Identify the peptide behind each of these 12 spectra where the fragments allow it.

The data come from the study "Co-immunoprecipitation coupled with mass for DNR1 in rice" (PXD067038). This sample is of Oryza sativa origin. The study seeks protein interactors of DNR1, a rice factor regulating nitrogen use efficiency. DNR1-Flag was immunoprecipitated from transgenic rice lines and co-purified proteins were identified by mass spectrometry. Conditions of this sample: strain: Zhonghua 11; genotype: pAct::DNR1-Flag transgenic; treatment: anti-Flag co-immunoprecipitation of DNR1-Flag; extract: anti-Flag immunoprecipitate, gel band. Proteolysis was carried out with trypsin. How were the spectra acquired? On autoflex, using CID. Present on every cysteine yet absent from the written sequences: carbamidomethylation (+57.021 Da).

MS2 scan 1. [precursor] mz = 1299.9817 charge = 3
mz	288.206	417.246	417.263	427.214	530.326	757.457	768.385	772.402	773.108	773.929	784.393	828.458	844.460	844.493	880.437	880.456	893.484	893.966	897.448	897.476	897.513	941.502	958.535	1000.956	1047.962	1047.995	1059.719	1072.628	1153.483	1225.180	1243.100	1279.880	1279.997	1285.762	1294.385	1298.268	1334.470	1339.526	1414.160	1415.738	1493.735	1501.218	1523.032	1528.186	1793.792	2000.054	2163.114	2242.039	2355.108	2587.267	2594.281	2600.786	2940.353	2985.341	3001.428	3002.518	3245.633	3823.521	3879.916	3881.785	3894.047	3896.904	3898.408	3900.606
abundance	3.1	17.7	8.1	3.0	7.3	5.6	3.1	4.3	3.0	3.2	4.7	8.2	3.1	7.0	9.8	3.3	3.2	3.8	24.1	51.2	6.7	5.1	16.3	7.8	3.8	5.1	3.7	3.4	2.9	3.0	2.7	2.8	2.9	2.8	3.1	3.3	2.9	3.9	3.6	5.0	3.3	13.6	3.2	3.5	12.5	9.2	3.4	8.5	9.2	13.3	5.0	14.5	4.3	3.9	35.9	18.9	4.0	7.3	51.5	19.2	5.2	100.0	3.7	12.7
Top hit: ILDVNDNIPYM[Oxidation]EQSSYTIEIQENTLNSNLLEIR, probability 90%
PTMs: oxidation on M11; Chemical formula: C168H269N43O61S; Calculated monoisotopic mass: 3896.8990 Da; Protein's organism: Homo sapiens; Neutral mass: 3896.923 Da
Annotated peaks: 288.206 is y2 +IR; 417.246 is y3 +E; 530.326 is y4 +L; 757.457 is y6 +NL; 844.493 is y7 +S; 958.535 is y8 +N; 1415.738 is y12; 772.402 is y13^2+ +Q; 893.484 is y15^2+ +EI; 2000.054 is y17 +TI; 2163.114 is y18 +Y; 2594.281 is y22; 3001.428 is y25 +PYM[Oxidation]; 1501.218 is y25^2+; 784.393 is b7; 897.476 is b8 +I; 2242.039 is b19; 2355.108 is b20 +I; 2940.353 is b25; 941.502 is y8-NH3; 880.437 is b8-NH3

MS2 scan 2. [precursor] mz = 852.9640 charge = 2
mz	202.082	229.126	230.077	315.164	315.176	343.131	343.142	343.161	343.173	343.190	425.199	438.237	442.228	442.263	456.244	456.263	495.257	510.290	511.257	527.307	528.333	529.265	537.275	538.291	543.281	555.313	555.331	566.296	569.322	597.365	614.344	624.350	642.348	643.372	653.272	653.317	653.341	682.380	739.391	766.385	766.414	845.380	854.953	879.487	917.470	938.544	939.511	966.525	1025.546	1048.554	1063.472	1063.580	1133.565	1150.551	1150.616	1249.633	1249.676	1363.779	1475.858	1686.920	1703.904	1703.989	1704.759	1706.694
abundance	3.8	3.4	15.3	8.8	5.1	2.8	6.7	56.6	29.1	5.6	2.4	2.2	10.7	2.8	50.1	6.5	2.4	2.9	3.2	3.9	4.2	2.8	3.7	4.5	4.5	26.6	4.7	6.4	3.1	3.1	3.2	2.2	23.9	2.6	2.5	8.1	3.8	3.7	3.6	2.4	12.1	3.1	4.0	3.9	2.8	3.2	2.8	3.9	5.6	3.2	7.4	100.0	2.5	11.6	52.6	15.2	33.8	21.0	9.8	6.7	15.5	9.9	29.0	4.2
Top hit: NDIIVSPSILSANFSK, probability 99%
PTMs: none; Chemical formula: C76H125N19O25; Calculated monoisotopic mass: 1703.9094 Da; Protein's organism: Oryza sativa; Neutral mass: 1703.913 Da
Annotated peaks: 495.257 is y4; 566.296 is y5 +A; 653.317 is y6 +S; 766.414 is y7 +L; 879.487 is y8 +I; 966.525 is y9 +S; 1063.580 is y10 +P; 1150.616 is y11 +S; 1249.676 is y12 +V; 1475.858 is y14 +II; 230.077 is b2 +ND; 343.161 is b3 +I; 456.244 is b4 +I; 555.313 is b5 +V; 642.348 is b6 +S; 739.391 is b7 +P; 939.511 is b9 +SI; 1133.565 is y11-NH3; 438.237 is b4-H2O; 538.291 is b5-NH3; 202.082 is a2; 315.164 is a3

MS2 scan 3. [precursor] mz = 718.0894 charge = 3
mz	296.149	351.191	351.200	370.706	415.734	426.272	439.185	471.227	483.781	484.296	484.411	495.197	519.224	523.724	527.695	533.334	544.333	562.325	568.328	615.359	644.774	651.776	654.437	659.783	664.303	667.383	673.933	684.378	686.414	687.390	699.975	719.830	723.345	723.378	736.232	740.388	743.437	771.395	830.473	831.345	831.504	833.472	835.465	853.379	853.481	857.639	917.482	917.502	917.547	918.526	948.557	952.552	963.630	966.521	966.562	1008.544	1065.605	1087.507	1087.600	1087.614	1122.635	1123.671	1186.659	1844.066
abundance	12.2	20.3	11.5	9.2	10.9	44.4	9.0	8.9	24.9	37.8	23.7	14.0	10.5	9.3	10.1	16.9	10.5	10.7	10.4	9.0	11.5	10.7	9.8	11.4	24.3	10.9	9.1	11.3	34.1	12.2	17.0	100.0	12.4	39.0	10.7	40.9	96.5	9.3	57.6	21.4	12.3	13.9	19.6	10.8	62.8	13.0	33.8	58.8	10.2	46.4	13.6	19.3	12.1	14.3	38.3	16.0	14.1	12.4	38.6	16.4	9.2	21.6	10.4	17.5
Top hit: QLALQEGLLVGISSGAAAAAAIK, probability 90%
PTMs: none; Chemical formula: C95H166N26O30; Calculated monoisotopic mass: 2151.2263 Da; Protein's organism: Oryza sativa; Neutral mass: 2151.246 Da
Annotated peaks: 686.414 is y8; 743.437 is y9 +G; 830.473 is y10 +S; 415.734 is y10^2+; 917.502 is y11 +S; 1087.614 is y13 +GI; 1186.659 is y14 +V; 426.272 is b4; 740.388 is b7 +QEG; 853.481 is b8 +L; 966.562 is b9 +L; 1122.635 is b11 +VG; 723.378 is b7-NH3; 835.465 is b8-H2O; 948.557 is b9-H2O

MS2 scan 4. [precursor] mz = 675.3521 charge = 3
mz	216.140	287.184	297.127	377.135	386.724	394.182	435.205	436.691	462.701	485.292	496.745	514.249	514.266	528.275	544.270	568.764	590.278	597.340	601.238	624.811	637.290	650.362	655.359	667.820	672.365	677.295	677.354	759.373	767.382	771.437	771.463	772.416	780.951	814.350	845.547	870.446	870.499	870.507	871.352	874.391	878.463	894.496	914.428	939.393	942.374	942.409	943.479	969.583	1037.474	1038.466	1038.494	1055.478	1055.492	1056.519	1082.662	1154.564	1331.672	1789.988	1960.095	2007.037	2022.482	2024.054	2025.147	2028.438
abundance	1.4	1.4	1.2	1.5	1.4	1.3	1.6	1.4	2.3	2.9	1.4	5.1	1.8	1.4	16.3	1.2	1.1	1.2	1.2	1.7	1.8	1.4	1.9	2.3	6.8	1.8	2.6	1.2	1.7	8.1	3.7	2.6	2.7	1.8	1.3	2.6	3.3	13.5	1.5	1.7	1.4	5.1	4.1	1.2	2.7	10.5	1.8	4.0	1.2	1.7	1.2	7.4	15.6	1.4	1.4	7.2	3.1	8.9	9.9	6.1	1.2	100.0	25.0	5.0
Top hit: SM[Oxidation]TQHNVGALVVVKPGQDK, probability 99%
PTMs: oxidation on M2; Chemical formula: C86H146N26O28S; Calculated monoisotopic mass: 2023.0521 Da; Neutral mass: 2023.034 Da
Annotated peaks: 544.270 is y5; 672.365 is y6 +K; 771.437 is y7 +V; 870.507 is y8 +V; 969.583 is y9 +V; 485.292 is y9^2+; 1082.662 is y10 +L; 780.951 is y15^2+; 1789.988 is y17 +TQ; 601.238 is b5; 814.350 is b7 +NV; 942.409 is b9 +GA; 1055.492 is b10 +L; 1154.564 is b11 +V; 597.340 is y12-NH3^2+; 462.701 is b9-H2O^2+; 1037.474 is b10-H2O; 1038.466 is b10-NH3; 2024.054 is precursor

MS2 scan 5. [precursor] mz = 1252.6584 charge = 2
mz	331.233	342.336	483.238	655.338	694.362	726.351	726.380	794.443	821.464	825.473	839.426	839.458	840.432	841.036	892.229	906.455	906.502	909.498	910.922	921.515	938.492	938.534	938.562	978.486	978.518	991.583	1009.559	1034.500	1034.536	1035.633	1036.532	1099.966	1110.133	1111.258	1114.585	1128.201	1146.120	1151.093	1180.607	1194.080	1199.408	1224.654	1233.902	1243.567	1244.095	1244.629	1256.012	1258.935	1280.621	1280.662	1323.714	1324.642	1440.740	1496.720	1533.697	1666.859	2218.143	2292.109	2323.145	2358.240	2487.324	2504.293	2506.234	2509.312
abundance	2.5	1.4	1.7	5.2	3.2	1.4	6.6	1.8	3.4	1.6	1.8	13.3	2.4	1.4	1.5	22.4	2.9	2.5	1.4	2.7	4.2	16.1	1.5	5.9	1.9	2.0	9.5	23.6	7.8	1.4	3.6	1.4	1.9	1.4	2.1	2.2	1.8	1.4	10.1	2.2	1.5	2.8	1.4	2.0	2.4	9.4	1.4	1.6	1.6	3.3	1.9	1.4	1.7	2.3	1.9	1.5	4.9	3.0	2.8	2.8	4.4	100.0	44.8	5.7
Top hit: VIEAGANAIVAGSAVFGAPDYAEAIK, probability 90%
PTMs: none; Chemical formula: C113H178N28O36; Calculated monoisotopic mass: 2503.2959 Da; Protein's organism: Oryza sativa; Neutral mass: 2503.302 Da
Annotated peaks: 331.233 is y3 +AIK; 906.455 is y8; 1034.500 is y10 +GA; 1280.662 is y12 +VF; 2292.109 is y24; 655.338 is b7; 726.380 is b8 +A; 839.458 is b9 +I; 938.534 is b10 +V; 1009.559 is b11 +A; 1224.654 is b14 +GSA; 1323.714 is b15 +V; 2358.240 is b25; 821.464 is b9-H2O; 921.515 is b10-NH3; 2504.293 is precursor

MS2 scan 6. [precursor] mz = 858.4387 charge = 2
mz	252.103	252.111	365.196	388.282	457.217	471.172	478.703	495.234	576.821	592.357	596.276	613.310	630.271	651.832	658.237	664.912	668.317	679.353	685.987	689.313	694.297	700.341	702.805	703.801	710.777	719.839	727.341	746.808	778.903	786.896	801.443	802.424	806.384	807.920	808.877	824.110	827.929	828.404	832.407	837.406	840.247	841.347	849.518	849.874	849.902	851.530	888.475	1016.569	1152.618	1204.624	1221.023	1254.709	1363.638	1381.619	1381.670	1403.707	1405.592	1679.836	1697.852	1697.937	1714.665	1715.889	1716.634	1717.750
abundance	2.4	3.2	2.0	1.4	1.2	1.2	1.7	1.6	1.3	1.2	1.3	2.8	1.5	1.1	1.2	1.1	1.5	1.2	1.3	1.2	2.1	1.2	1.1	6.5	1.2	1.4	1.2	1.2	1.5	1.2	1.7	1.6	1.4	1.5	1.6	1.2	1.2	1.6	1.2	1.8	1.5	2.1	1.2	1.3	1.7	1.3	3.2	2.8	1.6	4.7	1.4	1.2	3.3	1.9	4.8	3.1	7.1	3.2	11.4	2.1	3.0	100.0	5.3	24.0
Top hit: NHIFTSGASGTNAAVIR, probability 90%
PTMs: none; Chemical formula: C73H118N24O24; Calculated monoisotopic mass: 1714.8751 Da; Protein's organism: Oryza sativa; Neutral mass: 1714.863 Da
Annotated peaks: 801.443 is y8; 888.475 is y9 +S; 1204.624 is y13; 252.111 is b2 +NH; 365.196 is b3 +I; 613.310 is b5 +FT; 700.341 is b6 +S; 828.404 is b8 +GA; 495.234 is b4-NH3; 596.276 is b5-NH3; 1715.889 is precursor

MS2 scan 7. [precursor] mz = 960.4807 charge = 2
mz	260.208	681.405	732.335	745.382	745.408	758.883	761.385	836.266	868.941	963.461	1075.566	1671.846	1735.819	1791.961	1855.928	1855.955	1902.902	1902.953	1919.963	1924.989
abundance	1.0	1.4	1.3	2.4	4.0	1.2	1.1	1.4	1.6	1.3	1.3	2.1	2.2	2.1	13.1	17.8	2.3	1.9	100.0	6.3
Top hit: ALGVEM[Oxidation]DLSDKPM[Oxidation]GLGVR, probability 60%
Neutral mass: 1918.947 Da
Annotated peaks: 745.408 is y7; 1075.566 is y10 +SDK; 1735.819 is y16; 732.335 is b7; 681.405 is y7-CH4SO; 1671.846 is y16-CH4SO; 1919.963 is precursor

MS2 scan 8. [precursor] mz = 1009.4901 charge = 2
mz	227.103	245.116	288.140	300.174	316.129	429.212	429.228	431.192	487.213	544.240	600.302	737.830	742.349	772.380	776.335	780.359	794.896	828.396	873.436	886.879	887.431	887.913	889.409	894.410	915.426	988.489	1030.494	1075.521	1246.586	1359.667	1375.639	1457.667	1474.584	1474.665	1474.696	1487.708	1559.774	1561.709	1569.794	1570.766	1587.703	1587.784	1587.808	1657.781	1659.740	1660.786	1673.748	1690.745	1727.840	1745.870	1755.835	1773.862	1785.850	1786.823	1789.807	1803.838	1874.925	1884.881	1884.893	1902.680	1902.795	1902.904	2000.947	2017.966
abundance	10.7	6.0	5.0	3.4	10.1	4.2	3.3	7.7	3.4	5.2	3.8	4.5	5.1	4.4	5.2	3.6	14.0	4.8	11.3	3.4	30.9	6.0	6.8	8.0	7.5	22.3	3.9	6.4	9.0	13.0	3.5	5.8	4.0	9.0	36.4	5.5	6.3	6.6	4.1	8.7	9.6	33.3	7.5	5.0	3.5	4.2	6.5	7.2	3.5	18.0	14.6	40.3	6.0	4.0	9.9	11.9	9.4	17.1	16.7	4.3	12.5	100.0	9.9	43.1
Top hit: LVGGHYDFVSGNLDLWEP, probability 99%
PTMs: none; Chemical formula: C94H132N22O28; Calculated monoisotopic mass: 2016.9581 Da; Neutral mass: 2016.966 Da
Annotated peaks: 245.116 is y2 +EP; 431.192 is y3 +W; 772.380 is y6 +LDL; 1030.494 is y9 +SGN; 742.349 is b7; 988.489 is b9 +FV; 1075.521 is b10 +S; 1246.586 is b12 +GN; 1359.667 is b13 +L; 1474.696 is b14 +D; 1587.784 is b15 +L; 1773.862 is b16 +W; 887.431 is b16^2+; 1902.904 is b17 +E; 227.103 is y2-H2O; 1673.748 is y14-H2O; 894.410 is y16-H2O^2+; 1457.667 is b14-NH3; 1570.766 is b15-NH3; 1755.835 is b16-H2O; 1884.893 is b17-H2O; 1745.870 is a16; 2017.966 is precursor; 316.129 is int(WE); 429.212 is int(LWE); 544.240 is int(DLWE)

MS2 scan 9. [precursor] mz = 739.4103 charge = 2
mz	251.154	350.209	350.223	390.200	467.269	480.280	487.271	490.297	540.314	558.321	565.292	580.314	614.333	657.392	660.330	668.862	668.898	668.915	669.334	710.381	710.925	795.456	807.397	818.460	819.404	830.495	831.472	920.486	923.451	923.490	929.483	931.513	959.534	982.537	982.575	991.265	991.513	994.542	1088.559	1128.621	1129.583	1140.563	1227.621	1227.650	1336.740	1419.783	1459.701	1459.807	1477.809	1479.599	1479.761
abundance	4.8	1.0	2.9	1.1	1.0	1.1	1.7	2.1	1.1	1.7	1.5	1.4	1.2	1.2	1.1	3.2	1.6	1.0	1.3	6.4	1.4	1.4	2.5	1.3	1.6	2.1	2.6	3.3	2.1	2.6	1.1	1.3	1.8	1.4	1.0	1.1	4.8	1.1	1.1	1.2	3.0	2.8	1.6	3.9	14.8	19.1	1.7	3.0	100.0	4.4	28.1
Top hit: HIVHALFAEVADR, probability 90%
PTMs: none; Chemical formula: C67H104N20O18; Calculated monoisotopic mass: 1476.7837 Da; Neutral mass: 1476.806 Da
Annotated peaks: 660.330 is y6; 807.397 is y7 +F; 920.486 is y8 +L; 991.513 is y9 +A; 1227.650 is y11 +VH; 614.333 is y11^2+; 251.154 is b2 +HI; 350.223 is b3 +V; 487.271 is b4 +H; 558.321 is b5 +A; 818.460 is b7 +LF; 540.314 is b5-H2O

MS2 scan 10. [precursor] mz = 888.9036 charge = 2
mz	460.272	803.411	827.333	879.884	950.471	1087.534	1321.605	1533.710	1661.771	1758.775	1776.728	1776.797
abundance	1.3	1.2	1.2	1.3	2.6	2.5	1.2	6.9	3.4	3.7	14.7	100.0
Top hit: DGAPDSFHFVEDWVR, probability 90%
PTMs: none; Chemical formula: C81H109N21O25; Calculated monoisotopic mass: 1775.7903 Da; Neutral mass: 1775.793 Da
Annotated peaks: 460.272 is y3 +WVR; 803.411 is y6 +VED; 950.471 is y7 +F; 1087.534 is y8 +H; 1533.710 is y12; 1661.771 is y14 +GA; 827.333 is b8; 879.884 is precursor-H2O^2+; 1776.797 is precursor

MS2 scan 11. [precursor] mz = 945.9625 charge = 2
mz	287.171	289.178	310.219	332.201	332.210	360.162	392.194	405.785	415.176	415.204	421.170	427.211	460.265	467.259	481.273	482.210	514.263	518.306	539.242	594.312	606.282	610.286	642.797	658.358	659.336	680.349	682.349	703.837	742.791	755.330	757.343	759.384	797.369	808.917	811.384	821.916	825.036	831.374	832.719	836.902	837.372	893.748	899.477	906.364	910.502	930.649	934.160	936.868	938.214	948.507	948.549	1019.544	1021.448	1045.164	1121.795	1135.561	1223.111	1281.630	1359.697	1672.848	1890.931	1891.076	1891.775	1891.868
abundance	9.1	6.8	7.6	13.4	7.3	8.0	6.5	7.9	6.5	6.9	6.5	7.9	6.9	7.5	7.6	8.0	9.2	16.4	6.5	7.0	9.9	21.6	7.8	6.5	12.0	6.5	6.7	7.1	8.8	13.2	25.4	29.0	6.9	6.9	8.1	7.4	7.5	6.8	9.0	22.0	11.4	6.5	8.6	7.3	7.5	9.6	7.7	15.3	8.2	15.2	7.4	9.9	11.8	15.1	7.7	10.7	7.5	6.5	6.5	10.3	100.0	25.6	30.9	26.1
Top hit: FAIYDFDFLTAEDVPK, probability 90%
PTMs: none; Chemical formula: C91H127N17O27; Calculated monoisotopic mass: 1889.9087 Da; Neutral mass: 1889.910 Da
Annotated peaks: 759.384 is y7; 1019.544 is y9 +FL; 1281.630 is y11 +FD; 836.902 is y14^2+ +IYD; 332.201 is b3 +FAI; 610.286 is b5 +YD; 757.343 is b6 +F

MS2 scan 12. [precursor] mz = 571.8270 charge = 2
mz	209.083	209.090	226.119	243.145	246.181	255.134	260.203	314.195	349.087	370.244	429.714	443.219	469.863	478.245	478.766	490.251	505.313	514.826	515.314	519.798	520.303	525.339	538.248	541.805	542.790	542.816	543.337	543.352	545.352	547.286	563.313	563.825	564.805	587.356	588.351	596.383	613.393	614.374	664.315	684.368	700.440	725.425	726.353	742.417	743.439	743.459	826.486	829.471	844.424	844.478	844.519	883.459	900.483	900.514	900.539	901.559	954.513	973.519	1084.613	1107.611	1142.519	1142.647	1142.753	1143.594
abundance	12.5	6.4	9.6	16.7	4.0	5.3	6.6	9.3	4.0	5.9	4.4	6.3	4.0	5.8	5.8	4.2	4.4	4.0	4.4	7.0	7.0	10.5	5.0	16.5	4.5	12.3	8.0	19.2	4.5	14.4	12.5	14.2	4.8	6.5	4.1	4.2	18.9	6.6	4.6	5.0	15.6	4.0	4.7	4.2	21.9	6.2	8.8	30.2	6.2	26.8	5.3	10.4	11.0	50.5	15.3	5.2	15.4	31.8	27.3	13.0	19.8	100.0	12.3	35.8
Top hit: NKAELQAQLK, probability 99%
PTMs: none; Chemical formula: C49H87N15O16; Calculated monoisotopic mass: 1141.6455 Da; Neutral mass: 1141.639 Da
Annotated peaks: 587.356 is y5; 700.440 is y6 +L; 829.471 is y7 +E; 900.514 is y8 +A; 243.145 is b2 +NK; 443.219 is b4 +AE; 684.368 is b6 +LQ; 883.459 is b8 +AQ; 370.244 is y3-H2O; 226.119 is b2-NH3; 563.313 is precursor-NH3^2+; 1142.647 is precursor